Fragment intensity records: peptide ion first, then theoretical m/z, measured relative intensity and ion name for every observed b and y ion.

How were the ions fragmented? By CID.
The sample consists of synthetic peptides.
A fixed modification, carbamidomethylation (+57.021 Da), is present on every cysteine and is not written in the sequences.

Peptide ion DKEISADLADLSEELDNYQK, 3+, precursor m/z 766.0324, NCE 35
243.632	1	b(4)++
244.129	2	b(2)+
275.171	9	y(2)+
287.148	1	b(5)++
334.156	1	y(5)++
373.172	5	b(3)+
390.698	3	y(6)++
436.722	1	b(8)++
438.235	27	y(3)+
455.219	3	y(7)++
472.240	4	b(9)++
486.256	22	b(4)+
519.741	4	y(8)++
529.754	9	b(10)++
552.278	43	y(4)+
563.257	12	y(9)++
573.288	19	b(5)+
586.296	13	b(11)++
619.799	12	y(10)++
629.812	17	b(12)++
644.325	11	b(6)+
667.305	92	y(5)+
677.312	6	y(11)++
694.333	16	b(13)++
712.831	7	y(12)++
759.352	7	b(7)+
780.389	56	y(6)+
815.396	37	b(15)++
826.886	3	y(14)++
872.436	34	b(8)+
872.910	34	b(16)++
905.921	10	y(16)++
909.431	44	y(7)+
929.931	19	b(17)++
943.473	17	b(9)+
962.463	3	y(17)++
1011.463	35	b(18)++
1026.984	2	y(18)++
1038.474	30	y(8)+
1058.500	37	b(10)+
1075.492	100	b(19)++
1125.506	27	y(9)+
1171.584	21	b(11)+
1238.590	4	y(10)+
1258.616	12	b(12)+
1353.617	3	y(11)+
1387.659	5	b(13)+
1424.654	1	y(12)+
1516.701	4	b(14)+
1537.738	1	y(13)+
1744.812	1	b(16)+

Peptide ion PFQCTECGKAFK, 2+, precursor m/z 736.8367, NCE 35
245.128	20	b(2)+
294.181	21	y(2)+
365.218	32	y(3)+
373.187	45	b(3)+
420.208	1	y(7)++
470.731	1	y(8)++
493.313	5	y(4)+
533.218	19	b(4)+
550.335	25	y(5)+
550.747	25	y(9)++
554.731	3	b(9)++
590.250	19	b(10)++
614.776	56	y(10)++
634.265	8	b(5)+
663.784	29	b(11)++
688.310	92	y(11)++
710.365	56	y(6)+
763.308	18	b(6)+
839.408	37	y(7)+
923.339	16	b(7)+
940.456	57	y(8)+
980.360	8	b(8)+
1100.486	100	y(9)+
1108.455	39	b(9)+
1179.492	31	b(10)+
1228.545	42	y(10)+
1326.561	29	b(11)+
1375.613	7	y(11)+

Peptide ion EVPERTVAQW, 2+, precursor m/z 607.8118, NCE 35
205.097	6	y(1)+
229.118	2	b(2)+
306.161	1	b(5)++
326.171	1	b(3)+
333.156	5	y(2)+
404.193	5	y(3)+
406.219	1	b(7)++
441.738	1	b(8)++
445.230	1	y(7)++
455.214	1	b(4)+
493.756	100	y(8)++
503.261	1	y(4)+
505.767	8	b(9)++
543.291	1	y(9)++
604.309	1	y(5)+
712.362	1	b(6)+
760.410	1	y(6)+
811.431	6	b(7)+
882.468	5	b(8)+
889.453	1	y(7)+
986.505	13	y(8)+
1010.527	8	b(9)+

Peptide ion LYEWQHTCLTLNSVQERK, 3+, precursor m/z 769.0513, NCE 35
277.155	13	b(2)+
303.214	9	y(2)+
330.195	1	y(5)++
373.711	4	y(6)++
406.197	13	b(3)+
429.201	1	b(6)++
430.733	6	y(7)++
432.257	9	y(3)+
487.275	9	y(8)++
537.799	8	y(9)++
559.740	3	b(8)++
560.315	18	y(4)+
592.277	10	b(4)+
594.341	6	y(10)++
616.282	7	b(9)++
659.383	16	y(5)+
666.806	9	b(10)++
674.356	7	y(11)++
720.335	12	b(5)+
723.348	8	b(11)++
746.416	21	y(6)+
780.369	2	b(12)++
793.409	70	y(13)++
823.885	4	b(13)++
857.394	50	b(6)+
857.439	50	y(14)++
860.458	38	y(7)+
937.449	1	b(15)++
950.478	100	y(15)++
958.442	5	b(7)+
973.543	11	y(8)+
1001.970	6	b(16)++
1074.590	8	y(9)+
1080.021	5	b(17)++
1118.472	4	b(8)+
1187.674	3	y(10)+
1231.556	4	b(9)+
1332.604	5	b(10)+
1347.705	2	y(11)+
1445.688	1	b(11)+
1448.753	2	y(12)+
1559.731	1	b(12)+

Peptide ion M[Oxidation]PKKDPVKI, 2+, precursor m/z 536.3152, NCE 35
228.663	1	y(4)++
245.095	3	b(2)+
260.197	15	y(2)+
286.176	1	y(5)++
350.224	2	y(6)++
357.186	2	b(6)++
359.265	2	y(3)+
373.190	2	b(3)+
406.720	4	b(7)++
414.271	14	y(7)++
456.318	53	y(4)+
462.797	3	y(8)++
470.768	100	b(8)++
501.285	5	b(4)+
571.345	2	y(5)+
616.312	45	b(5)+
699.440	4	y(6)+
713.365	1	b(6)+
812.433	20	b(7)+
827.535	8	y(7)+
924.588	2	y(8)+
940.528	1	b(8)+

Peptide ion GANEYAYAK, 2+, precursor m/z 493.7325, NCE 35
147.113	3	y(1)+
218.150	10	y(2)+
243.109	4	b(3)+
372.151	21	b(4)+
381.213	20	y(3)+
429.703	100	y(7)++
452.250	19	y(4)+
465.222	4	y(8)++
535.215	9	b(5)+
606.252	13	b(6)+
615.314	54	y(5)+
744.356	22	y(6)+
769.315	8	b(7)+
840.352	9	b(8)+
858.399	32	y(7)+

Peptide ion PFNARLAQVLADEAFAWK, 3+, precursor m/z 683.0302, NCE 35
245.128	4	b(2)+
276.152	1	y(4)++
293.658	2	b(5)++
333.192	10	y(2)+
350.200	2	b(6)++
359.171	4	b(3)+
376.192	2	y(6)++
385.719	4	b(7)++
404.229	12	y(3)+
430.208	5	b(4)+
449.748	70	b(8)++
469.224	5	y(8)++
499.283	78	b(9)++
525.766	19	y(9)++
551.298	25	y(4)+
555.825	40	b(10)++
575.301	12	y(10)++
586.310	28	b(5)+
591.343	37	b(11)++
622.335	20	y(5)+
639.330	15	y(11)++
648.857	29	b(12)++
699.394	9	b(6)+
713.378	12	b(13)++
731.390	2	y(13)++
748.896	16	b(14)++
751.377	19	y(6)+
770.431	13	b(7)+
809.441	23	y(14)++
822.431	16	b(15)++
844.960	8	y(15)++
857.949	24	b(16)++
866.404	64	y(7)+
898.489	24	b(8)+
901.981	61	y(16)++
937.441	100	y(8)+
975.515	18	y(17)++
997.558	18	b(9)+
1050.526	34	y(9)+
1110.642	3	b(10)+
1149.594	10	y(10)+
1181.679	2	b(11)+
1277.652	2	y(11)+
1296.706	1	b(12)+
1425.749	1	b(13)+
1617.875	1	y(14)+

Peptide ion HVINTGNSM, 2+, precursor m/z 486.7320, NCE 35
150.058	11	y(1)+
232.634	1	b(4)++
237.090	30	y(2)+
237.135	30	b(2)+
283.158	1	b(5)++
350.219	19	b(3)+
351.133	6	y(3)+
368.690	2	b(7)++
408.155	5	y(4)+
412.206	100	b(8)++
464.262	27	b(4)+
509.202	11	y(5)+
565.309	10	b(5)+
622.331	7	b(6)+
623.245	18	y(6)+
736.329	47	y(7)+
736.374	47	b(7)+
823.406	53	b(8)+
835.398	1	y(8)+